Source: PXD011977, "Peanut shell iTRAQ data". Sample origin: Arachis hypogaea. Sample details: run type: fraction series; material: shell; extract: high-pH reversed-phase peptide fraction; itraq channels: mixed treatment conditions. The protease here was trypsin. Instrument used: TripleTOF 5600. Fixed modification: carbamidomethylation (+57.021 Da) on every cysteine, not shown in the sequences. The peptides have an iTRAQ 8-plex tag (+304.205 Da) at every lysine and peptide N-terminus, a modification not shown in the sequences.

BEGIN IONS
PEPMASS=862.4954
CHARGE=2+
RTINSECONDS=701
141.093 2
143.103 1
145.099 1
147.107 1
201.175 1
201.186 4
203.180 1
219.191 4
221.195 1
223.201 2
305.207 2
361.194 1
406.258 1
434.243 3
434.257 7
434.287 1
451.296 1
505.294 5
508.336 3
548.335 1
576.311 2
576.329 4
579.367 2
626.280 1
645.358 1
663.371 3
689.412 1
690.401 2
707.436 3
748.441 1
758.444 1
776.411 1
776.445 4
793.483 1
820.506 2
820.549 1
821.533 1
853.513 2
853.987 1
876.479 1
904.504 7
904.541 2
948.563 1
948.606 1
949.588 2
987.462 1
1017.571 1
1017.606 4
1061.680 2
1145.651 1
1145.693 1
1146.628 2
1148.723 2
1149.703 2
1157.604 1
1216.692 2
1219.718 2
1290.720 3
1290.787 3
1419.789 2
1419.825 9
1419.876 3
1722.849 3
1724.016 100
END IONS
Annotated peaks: 508.336: y2 +GK; 579.367: y3 +A; 707.436: y4 +Q; 820.506: y5 +I; 948.563: y6 +Q; 1061.680: y7 +L; 1219.718: y9 +AS; 1290.787: y10 +A; 434.257: b1 +E; 505.294: b2 +A; 576.329: b3 +A; 663.371: b4 +S; 776.445: b5 +L; 904.504: b6 +Q; 1017.606: b7 +I; 1145.651: b8 +Q; 1216.692: b9 +A; 434.287: y1-NH3; 690.401: y4-NH3; 645.358: b4-H2O; 758.444: b5-H2O; 406.258: a1; 548.335: a3; 853.513: prec-H2O(2+); 853.987: prec-NH3(2+); 1724.016: prec
Match: EAASLQIQAGK - confident
Elemental formula: C61[13C]14H130N20[15N]2O23; Calculated mass: 1723.0090 Da; Precursor error: -19.0 ppm; Cleavages seen: 9 of 10; Organism: Arachis hypogaea; Neutral mass: 1722.976 Da